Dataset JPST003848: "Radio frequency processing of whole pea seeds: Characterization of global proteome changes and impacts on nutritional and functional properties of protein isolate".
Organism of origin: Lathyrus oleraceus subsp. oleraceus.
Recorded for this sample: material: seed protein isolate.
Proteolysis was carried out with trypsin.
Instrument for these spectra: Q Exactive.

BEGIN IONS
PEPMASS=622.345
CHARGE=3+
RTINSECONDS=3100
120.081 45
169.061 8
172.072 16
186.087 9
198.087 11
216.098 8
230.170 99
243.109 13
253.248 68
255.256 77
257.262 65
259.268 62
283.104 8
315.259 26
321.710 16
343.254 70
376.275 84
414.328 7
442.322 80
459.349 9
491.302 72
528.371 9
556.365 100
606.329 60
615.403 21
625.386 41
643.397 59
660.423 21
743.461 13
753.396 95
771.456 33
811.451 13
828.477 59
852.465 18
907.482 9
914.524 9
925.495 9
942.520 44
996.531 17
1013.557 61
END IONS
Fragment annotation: 376.28 = y1 +K[TMT6plex], 491.30 = y2 +D, 606.33 = y3 +D, 753.40 = y4 +F, 852.47 = y5 +V, 343.25 = b1 +[TMT6plex]-I, 442.32 = b2 +V, 556.37 = b3 +N, 643.40 = b4 +S, 771.46 = b5 +Q, 828.48 = b6 +G, 942.52 = b7 +N, 1013.56 = b8 +A, 625.39 = b4-H2O, 811.45 = b6-NH3, 925.50 = b7-NH3, 996.53 = b8-NH3, 315.26 = a1, 414.33 = a2, 528.37 = a3, 615.40 = a4, 743.46 = a5, 914.52 = a7, 172.07 = int. GN, 186.09 = int. QG, 198.09 = int. SQ-H2O, 216.10 = int. SQ, 243.11 = int. GNA, 120.08 = imm. F, 230.17 = whole tag
Top hit: [TMT6plex]-IVNSQGNAVFDDK[TMT6plex], probability 99%
Modified residues: a TMT 6/10/11-plex tag on the N-terminus and a TMT 6/10/11-plex tag on K13
Chemical formula: C76[13C]8H135N19[15N]2O26
Bonds covered: 12 of 12
Protein: Cupin type-1 domain-containing protein (KIW84_061704, A0A9D4W4Y0)
Residues: 478-490
Protein's organism: Pisum sativum
Order not fixed by the main ion series: none